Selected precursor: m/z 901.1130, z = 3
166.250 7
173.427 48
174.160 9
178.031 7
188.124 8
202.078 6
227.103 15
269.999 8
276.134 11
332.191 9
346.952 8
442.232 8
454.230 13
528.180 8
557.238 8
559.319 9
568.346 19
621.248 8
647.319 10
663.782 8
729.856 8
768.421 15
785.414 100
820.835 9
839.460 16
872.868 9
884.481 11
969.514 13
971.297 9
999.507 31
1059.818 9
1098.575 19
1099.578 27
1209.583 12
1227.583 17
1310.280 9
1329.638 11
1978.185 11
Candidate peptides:
#1 KGSPVVAEAEDGSTFQVDVPEVQGQK: fairly confident
Mods: none; Formula: C116H185N31O43; Monoisotopic mass: 2700.3243 Da; Error: -2.6 ppm; Explained intensity: 51%; Bond coverage: 10 of 25; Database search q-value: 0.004; Source protein: Methanethiol oxidase (BVRB_3g065360, A0A0J8FG58); Residues: 380-405; Species: Beta vulgaris
Peak assignments:
  785.414 y7
  999.507 y9
  568.346 b6
  1098.575 y10
  1227.583 b13
  839.460 b9
  768.421 b8
  227.103 internal-PE
  454.230 internal-PEVQ
  276.134 internal-FQ
  884.481 y8
  559.319 y5
  332.191 y3

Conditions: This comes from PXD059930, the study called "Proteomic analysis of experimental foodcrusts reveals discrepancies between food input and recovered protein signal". The protease here was trypsin. Instrument and fragmentation method: Orbitrap Fusion, HCD.